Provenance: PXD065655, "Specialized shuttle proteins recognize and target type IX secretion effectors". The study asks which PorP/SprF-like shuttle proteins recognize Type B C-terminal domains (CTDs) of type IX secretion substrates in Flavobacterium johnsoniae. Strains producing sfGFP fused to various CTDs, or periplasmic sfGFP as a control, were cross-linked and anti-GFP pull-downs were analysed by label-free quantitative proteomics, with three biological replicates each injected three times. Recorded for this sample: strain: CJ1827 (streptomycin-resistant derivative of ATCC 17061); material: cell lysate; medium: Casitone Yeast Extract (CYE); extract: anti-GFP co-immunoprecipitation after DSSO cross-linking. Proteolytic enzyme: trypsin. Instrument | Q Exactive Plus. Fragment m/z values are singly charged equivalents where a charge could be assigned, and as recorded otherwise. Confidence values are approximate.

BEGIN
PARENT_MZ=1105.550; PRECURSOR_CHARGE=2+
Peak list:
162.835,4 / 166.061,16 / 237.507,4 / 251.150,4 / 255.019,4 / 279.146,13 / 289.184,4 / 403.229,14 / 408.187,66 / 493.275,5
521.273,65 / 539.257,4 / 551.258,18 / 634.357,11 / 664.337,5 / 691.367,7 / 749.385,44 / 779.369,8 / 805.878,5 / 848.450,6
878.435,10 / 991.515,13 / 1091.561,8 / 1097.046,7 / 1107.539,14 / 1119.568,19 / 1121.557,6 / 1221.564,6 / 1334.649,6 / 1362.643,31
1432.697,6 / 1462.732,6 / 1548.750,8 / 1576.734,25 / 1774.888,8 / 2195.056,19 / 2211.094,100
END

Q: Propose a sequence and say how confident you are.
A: (+27.99)-HIELIDVNEGASVNSNETIK - 0.90

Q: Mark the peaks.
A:
| m/z | ion |
|---|---|
| 691.37 | y6 |
| 991.52 | y9 |
| 1119.57 | y11 |
| 1362.64 | y13 |
| 1576.73 | y15 |
| 166.06 | b1 |
| 279.15 | b2 |
| 408.19 | b3 |
| 521.27 | b4 |
| 634.36 | b5 |
| 749.39 | b6 |
| 848.45 | b7 |
| 251.15 | a2 |
| 493.28 | a4 |
| 1097.05 | precursor-NH3++ |

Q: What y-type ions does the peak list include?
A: y6, y9, y11, y13 and y15.

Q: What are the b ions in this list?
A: b1, b2, b3, b4, b5, b6 and b7.

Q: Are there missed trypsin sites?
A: No site was missed.